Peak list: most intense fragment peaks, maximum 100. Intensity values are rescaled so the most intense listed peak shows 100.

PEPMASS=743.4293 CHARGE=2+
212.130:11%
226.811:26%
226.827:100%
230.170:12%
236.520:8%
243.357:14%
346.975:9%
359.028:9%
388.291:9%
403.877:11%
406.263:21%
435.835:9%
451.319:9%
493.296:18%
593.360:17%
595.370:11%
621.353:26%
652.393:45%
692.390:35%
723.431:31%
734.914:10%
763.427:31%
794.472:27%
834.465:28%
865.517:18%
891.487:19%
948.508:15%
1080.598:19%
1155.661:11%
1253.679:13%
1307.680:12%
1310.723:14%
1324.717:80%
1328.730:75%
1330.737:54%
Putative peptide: (tmtpro)-TSQAAAGGSK(tmtpro)
Posterior probability: 99%
Modifications: a TMTpro tag on the N-terminus and a TMTpro tag on K10
Elemental formula: C50[13C]14H110N14[15N]4O21
Calculated mass: 1484.8444 Da
Share of listed intensity explained: 42%
Cleavages seen: 9 of 9
Taxon: Bdellovibrio bacteriovorus
Residues the ladder does not order: none
Marked peaks: b1 = 406.263, y1 = 451.319, b2 = 493.296, a3 = 593.360, y3 = 595.370, b3 = 621.353, y4 = 652.393, b4 = 692.390, y5 = 723.431, p-NH3²⁺ = 734.914, b5 = 763.427, y6 = 794.472, b6 = 834.465, b7 = 891.487, b8 = 948.508, y9 = 1080.598

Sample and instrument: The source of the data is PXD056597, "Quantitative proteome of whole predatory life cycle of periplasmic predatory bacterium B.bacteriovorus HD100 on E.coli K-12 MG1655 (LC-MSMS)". The biological material was derived from Bdellovibrio bacteriovorus HD100. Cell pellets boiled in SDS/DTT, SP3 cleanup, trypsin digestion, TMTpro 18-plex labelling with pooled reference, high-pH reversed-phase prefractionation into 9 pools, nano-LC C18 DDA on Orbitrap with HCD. Experimental condition: strain: HD100 and K-12 MG1655; material: cell pellet; genotype: wild type; medium: Ca/HEPES buffer. Peptides were produced with trypsin as the protease. Note that the instrument was Orbitrap Fusion Lumos.